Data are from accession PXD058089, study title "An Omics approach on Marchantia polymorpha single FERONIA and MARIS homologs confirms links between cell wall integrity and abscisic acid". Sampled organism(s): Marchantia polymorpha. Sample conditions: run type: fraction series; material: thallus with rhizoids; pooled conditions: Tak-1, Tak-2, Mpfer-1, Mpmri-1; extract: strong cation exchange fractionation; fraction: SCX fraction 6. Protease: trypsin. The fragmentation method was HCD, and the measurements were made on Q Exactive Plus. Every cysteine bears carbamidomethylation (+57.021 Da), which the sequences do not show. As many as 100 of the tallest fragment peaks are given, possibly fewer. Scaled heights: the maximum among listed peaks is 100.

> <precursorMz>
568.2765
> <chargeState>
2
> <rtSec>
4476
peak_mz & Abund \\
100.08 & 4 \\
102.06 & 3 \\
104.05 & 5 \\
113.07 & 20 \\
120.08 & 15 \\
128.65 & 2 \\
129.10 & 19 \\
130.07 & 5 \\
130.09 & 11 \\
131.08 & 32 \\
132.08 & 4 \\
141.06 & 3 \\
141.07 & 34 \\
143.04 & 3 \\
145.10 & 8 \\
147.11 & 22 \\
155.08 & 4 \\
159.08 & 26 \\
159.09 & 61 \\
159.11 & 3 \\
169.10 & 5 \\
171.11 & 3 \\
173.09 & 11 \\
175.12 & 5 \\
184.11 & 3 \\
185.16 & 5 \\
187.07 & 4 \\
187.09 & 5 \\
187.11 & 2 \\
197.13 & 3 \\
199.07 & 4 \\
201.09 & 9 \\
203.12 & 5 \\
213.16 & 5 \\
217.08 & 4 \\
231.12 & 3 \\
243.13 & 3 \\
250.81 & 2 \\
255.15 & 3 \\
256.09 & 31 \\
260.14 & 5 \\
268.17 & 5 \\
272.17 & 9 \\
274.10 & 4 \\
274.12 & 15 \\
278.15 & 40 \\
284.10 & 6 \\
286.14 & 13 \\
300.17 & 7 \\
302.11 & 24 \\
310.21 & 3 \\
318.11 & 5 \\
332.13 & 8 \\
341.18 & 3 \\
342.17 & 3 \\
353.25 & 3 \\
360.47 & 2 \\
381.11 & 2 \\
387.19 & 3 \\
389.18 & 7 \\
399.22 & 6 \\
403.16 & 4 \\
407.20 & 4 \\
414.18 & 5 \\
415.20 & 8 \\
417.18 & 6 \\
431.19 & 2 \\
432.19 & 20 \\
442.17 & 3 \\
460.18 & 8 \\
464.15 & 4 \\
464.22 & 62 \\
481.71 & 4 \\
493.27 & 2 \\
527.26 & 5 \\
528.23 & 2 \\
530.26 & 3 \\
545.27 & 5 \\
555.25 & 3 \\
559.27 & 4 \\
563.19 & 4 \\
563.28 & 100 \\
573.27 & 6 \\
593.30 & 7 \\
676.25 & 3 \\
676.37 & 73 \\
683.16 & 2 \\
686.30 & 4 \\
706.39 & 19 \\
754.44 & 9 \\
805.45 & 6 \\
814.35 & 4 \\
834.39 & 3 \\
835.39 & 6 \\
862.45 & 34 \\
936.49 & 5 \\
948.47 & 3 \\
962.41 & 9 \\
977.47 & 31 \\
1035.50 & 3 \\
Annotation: y1 (147.11), y2 (278.15), y3 (407.20), y4 (464.22), y5 (563.28), y6 (676.37), y7 (862.45), y8 (977.47), b2 (159.08), b4 (460.18), b5 (573.27), y1-H2O (129.10), y1-NH3 (130.09), y2-H2O (260.14), y3-H2O (389.18), y5-H2O (545.27), b2-H2O (141.07), b3-H2O (256.09), b4-H2O (442.17), b5-H2O (555.25), a2 (131.08), a4 (432.19), parent-H2O(2+) (559.27), int. IV-CO (185.16), int. GE (187.07), int. TD-H2O (199.07), int. IV (213.16), int. TD (217.08), int. WI-CO (272.17), int. DW-CO (274.12), int. VGE (286.14), int. WI (300.17), int. DW (302.11), int. GEM (318.11), int. IVGE (399.22), int. DWI (415.20), int. VGEM (417.18), imm E (102.06), imm M (104.05), imm W (159.09)
Possible identities:
#1 GTDWIVGEMK [99%]
Mods: none
Calculated mass: 1134.5379 Da
Error: +0.4 ppm
Matched intensity: 72%
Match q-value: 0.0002
Observed mass: 1134.538 Da
Order not fixed by the main ion series: G1-T2